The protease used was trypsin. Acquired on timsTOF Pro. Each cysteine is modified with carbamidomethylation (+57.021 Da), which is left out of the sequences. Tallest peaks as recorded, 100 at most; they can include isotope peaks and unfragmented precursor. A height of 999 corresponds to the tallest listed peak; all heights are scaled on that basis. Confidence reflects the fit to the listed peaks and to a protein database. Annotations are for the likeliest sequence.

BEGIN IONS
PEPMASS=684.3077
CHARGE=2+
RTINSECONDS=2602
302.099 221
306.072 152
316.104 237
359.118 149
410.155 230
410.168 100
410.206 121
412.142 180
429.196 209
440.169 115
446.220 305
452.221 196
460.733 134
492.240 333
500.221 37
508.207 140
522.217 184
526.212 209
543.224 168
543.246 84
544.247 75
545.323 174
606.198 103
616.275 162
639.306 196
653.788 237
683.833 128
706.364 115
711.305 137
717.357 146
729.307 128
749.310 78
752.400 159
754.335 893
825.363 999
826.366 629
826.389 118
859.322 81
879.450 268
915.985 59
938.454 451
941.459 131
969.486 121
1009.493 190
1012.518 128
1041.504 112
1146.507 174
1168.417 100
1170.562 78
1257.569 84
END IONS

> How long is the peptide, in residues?
12 residues long.

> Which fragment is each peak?
- 492.240: y4
- 639.306: y5 +F
- 754.335: y6 +D
- 825.363: y7 +A
- 938.454: y8 +L
- 1009.493: y9 +A
- 359.118: b3 +NDE
- 543.246: b5 +AL
- 729.307: b7 +AD
- 460.733: y8-18^2+
- 412.142: b4-18
- 526.212: b5-17
- 429.196: int(DEAL)
- 826.366: y7 13C

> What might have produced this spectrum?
{"NDEALADFSTER": "99%"}

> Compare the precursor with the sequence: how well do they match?
m/z calculated: 684.3073. Resulting error: +0.6 ppm.

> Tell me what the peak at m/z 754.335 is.
m/z 754.335 represents y6, namely the last 6 residues (DFSTER), charge 1+.